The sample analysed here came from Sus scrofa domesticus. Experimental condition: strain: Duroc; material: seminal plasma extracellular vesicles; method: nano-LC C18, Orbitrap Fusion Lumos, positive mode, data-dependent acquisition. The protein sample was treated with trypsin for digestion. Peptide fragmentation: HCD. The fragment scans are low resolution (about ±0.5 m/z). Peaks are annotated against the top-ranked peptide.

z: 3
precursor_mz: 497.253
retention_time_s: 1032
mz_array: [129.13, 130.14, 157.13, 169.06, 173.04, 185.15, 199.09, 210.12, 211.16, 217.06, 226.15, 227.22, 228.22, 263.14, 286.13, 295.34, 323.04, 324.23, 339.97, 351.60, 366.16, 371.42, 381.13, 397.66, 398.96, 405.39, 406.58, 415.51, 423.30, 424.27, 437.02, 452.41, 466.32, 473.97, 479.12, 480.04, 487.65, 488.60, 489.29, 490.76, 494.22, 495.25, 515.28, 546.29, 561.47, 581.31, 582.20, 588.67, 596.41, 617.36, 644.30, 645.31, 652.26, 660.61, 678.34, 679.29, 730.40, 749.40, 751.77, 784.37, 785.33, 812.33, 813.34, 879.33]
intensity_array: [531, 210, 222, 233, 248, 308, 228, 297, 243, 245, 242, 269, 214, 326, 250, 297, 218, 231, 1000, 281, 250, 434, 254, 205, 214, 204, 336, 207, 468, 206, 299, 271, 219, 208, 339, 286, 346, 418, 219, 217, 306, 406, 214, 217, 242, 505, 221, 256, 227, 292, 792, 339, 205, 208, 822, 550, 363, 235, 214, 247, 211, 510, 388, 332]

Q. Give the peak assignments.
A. 227.22: y2, 324.23: y3, 339.97: y7^2, 371.42: b6^2, 381.13: y4, 397.66: b7-H2O^2, 406.58: b7^2, 488.60: y10^2, 494.22: y5, 515.28: b4, 546.29: b10-H2O^2, 581.31: y6, 582.20: y6 13C, 644.30: b5, 645.31: b5 13C, 678.34: y7, 749.40: y8, 812.33: b7

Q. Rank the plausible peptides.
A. TRQEEPAPSLGPHA
Confidence: confident, 99%
Runners-up: nothing close

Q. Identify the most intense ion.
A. The peak at m/z 339.97 belongs to y7^2, i.e. the last 7 residues (PSLGPHA), charge 2+.